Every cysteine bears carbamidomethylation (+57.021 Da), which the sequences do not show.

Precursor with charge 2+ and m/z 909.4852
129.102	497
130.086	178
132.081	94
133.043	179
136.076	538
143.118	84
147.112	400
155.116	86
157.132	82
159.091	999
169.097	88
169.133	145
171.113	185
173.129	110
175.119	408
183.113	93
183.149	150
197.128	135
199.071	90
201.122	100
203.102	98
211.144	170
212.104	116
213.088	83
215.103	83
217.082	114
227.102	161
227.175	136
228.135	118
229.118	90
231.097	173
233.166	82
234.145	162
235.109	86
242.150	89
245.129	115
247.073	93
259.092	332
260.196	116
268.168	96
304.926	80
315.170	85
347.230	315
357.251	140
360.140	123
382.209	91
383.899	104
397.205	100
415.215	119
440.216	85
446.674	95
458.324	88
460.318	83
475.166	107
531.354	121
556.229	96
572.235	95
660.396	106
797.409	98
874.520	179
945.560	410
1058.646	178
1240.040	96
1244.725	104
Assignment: VDTEEWIATIEALLSK [confident]
Molecular formula: C82H132N18O28
Mass error: +5.5 ppm
Intensity explained: 40%
Backbone bonds with an ion: 11 of 15
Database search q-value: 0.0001
Source protein: Ubiquitin carboxyl-terminal hydrolase 24 (USP24, Q9UPU5)
Organism: Homo sapiens
Fragment assignments:
y1-H2O+ 129.102
y1-NH3+ 130.086
y1+ 147.112
imm(W) 159.091
b2+ 215.103
y2+ 234.145
y3+ 347.230
internal TEE 360.140
y4+ 460.318
internal DTEE 475.166
y5+ 531.354
b5-H2O+ 556.229
y6+ 660.396
y8+ 874.520
y9+ 945.560
y10+ 1058.646
y11+ 1244.725

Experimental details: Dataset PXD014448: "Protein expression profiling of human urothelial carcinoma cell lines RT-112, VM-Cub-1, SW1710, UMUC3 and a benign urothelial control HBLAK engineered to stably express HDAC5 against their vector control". The sample was prepared from Homo sapiens. Cells lysed in urea/thiourea/CHAPS buffer, proteins stacked in acrylamide gel, in-gel trypsin digestion; label-free LC-MS on Ultimate 3000 RSLC with 2 h gradient and Q Exactive Plus, data-dependent top10; MaxQuant LFQ. The protein sample was treated with trypsin for digestion. The technique used to fragment the peptides was HCD.